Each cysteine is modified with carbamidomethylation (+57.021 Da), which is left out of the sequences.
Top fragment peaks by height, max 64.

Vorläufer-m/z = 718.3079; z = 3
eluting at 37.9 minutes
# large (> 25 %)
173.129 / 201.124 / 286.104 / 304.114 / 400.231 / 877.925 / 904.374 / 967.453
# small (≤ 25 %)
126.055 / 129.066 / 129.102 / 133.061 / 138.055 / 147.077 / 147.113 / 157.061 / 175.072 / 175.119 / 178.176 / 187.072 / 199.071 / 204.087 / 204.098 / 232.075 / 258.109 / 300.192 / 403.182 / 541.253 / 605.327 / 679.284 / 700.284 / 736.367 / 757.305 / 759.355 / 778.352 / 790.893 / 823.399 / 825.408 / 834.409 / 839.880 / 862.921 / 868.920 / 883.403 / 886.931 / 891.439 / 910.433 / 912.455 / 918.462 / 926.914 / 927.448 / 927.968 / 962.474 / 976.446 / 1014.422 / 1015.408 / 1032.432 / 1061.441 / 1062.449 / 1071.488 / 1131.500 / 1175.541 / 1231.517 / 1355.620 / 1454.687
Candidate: SASHSGQDTEDAGSSMSTLER (fairly confident, 90%)
Modifications: none | Formula: C82H133N27O39S | Precursor error: +2.0 ppm | Backbone bonds with an ion: 6 of 20 | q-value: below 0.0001 | Neutral mass: 2151.902 Da | Order not shown by the fragments: S1-A12, S17-E20
Identified fragments: 967.453 -> y9, 175.119 -> y1, 605.327 -> y5, 823.399 -> y7, 910.433 -> y8, 736.367 -> y6

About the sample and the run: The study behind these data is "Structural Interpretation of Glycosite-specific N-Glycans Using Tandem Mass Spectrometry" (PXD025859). Recorded for this sample: organism: Mus musculus; material: brain; treatment: untreated; extract: MAX glycopeptide enrichment. Digestion of the proteins employed trypsin. Mass spectrometer Orbitrap Fusion Lumos, fragmentation HCD.